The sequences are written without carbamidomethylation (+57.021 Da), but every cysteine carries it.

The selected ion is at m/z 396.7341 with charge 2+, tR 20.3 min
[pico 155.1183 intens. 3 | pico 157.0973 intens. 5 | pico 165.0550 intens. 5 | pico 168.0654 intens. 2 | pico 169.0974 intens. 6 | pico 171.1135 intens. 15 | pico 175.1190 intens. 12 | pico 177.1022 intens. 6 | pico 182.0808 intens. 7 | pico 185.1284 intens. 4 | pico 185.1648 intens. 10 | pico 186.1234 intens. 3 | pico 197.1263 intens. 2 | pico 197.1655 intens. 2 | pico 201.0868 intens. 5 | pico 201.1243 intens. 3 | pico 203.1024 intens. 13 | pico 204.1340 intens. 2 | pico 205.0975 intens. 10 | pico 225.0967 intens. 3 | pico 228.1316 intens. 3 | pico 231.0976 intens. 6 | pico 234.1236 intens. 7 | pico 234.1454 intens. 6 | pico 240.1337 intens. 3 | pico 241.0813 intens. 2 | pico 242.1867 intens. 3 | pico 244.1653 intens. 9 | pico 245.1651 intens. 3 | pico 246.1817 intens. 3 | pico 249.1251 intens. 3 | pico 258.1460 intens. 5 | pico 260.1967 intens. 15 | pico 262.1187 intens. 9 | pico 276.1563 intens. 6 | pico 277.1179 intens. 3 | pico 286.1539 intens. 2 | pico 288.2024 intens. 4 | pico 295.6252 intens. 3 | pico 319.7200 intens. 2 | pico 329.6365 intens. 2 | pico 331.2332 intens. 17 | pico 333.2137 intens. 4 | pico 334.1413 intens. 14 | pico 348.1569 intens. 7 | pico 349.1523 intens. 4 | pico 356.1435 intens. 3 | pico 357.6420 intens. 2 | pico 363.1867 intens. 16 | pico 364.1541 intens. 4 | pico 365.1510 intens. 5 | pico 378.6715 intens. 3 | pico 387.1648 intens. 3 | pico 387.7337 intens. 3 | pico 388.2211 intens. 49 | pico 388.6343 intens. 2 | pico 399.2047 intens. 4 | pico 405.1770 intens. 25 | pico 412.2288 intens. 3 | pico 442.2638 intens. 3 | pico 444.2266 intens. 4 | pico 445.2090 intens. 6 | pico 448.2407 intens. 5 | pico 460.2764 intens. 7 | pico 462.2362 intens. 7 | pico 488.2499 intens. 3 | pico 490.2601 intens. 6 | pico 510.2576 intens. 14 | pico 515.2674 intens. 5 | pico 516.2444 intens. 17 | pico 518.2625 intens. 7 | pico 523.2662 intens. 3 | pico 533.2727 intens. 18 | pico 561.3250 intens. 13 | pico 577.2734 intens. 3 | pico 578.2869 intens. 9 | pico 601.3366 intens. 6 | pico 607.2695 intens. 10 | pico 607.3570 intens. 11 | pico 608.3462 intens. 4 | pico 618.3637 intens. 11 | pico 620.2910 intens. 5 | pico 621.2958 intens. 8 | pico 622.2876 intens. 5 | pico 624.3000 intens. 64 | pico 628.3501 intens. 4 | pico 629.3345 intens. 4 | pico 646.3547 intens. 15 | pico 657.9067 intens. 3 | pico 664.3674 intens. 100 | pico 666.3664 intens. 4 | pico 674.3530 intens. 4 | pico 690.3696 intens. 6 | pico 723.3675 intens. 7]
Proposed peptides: {"KGFEALK": 0.99}
Modifications: none | Molecular formula: C37H61N9O10 | Precursor mass error: -0.6 ppm | Matched intensity: 44% | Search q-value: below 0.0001 | Protein match: Thiamine-binding protein domain-containing protein (aq_2067, O67847) | Location: 104-110 | Order taken from the database: none
Fragment assignments: 664.3674 y6, 388.2211 parent-NH3^2, 405.1770 internal-GFEA, 533.2727 b5, 516.2444 b5-NH3, 331.2332 y3, 646.3547 b6, 260.1967 y2, 334.1413 internal-GFE, 618.3637 a6, 348.1569 internal-FEA, 460.2764 y4, 462.2362 b4, 445.2090 b4-NH3, 169.0974 b2-NH3, 515.2674 b5-H2O, 629.3345 b6-NH3, 444.2266 b4-H2O, 628.3501 b6-H2O, 242.1867 y2-H2O, 186.1234 b2, 387.7337 parent-H2O^2, 442.2638 y4-H2O

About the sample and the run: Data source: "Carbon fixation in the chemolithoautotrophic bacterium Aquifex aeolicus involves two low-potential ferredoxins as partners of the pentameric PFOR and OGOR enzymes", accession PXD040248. The sample was taken from Aquifex aeolicus. The sample: strain: VF5; material: cells; medium: SME mineral medium with thiosulfate under H2/CO2; time: late exponential phase; extract: total protein extract (5% SDS), S-Trap digestion. The proteins were cleaved with trypsin. Note that the data were acquired on Q Exactive with HCD fragmentation.